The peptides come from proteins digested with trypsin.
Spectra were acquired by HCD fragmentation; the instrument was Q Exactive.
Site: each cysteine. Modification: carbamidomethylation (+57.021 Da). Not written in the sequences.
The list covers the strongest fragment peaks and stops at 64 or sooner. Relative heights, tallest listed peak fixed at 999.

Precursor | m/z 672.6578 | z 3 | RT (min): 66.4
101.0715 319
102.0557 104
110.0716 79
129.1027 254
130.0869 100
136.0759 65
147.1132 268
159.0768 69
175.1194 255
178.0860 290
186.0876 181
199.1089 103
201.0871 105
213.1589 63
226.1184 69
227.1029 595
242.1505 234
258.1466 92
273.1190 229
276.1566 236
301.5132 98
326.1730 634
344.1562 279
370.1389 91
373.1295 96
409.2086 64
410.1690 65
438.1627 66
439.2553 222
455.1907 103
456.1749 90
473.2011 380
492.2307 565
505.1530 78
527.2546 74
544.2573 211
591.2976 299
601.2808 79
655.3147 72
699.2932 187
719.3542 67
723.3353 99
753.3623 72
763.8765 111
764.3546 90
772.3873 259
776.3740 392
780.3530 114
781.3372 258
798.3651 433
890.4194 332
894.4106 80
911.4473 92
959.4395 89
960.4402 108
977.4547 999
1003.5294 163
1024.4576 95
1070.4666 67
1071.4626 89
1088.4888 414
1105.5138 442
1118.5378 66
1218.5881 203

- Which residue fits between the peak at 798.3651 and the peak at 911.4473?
  The observed gap, 113.0822, agrees with the residue mass of leucine or isoleucine (L/I), 113.0841.

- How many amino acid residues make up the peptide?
  The peptide is 19 residues long.

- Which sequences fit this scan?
  ASNAEPEVIQSNGQVSEEK - 0.99

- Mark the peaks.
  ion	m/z
immonium Q	101.0715
immonium E	102.0557
y1-H2O	129.1027
y1-NH3	130.0869
y1	147.1132
b2	159.0768
NA internal	186.0876
EP-CO internal	199.1089
AE internal	201.0871
VI internal	213.1589
EP internal	227.1029
IQ internal	242.1505
y2-H2O	258.1466
b3	273.1190
y2	276.1566
PEV internal	326.1730
b4	344.1562
PEVI internal	439.2553
b5-H2O	455.1907
b5-NH3	456.1749
b5	473.2011
y4	492.2307
y10-H2O++	544.2573
y5	591.2976
y11-NH3++	601.2808
b7	699.2932
y6	719.3542
y14-NH3++	763.8765
y14++	772.3873
y7	776.3740
b8-H2O	780.3530
b8-NH3	781.3372
b8	798.3651
y8	890.4194
b9-NH3	894.4106
b9	911.4473
y9-H2O	959.4395
y9-NH3	960.4402
y9	977.4547
y10-NH3	1088.4888
y10	1105.5138
y11	1218.5881

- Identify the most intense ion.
  m/z 977.4547 = y9; the last 9 residues (SNGQVSEEK), charge 1+.

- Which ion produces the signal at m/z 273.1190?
  m/z 273.1190 is b3: the first 3 residues (ASN), charge 1+.

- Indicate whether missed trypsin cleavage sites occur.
  It has none.

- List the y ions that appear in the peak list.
  y1, y2, y4, y5, y6, y7, y8, y9, y10, y11 and y14.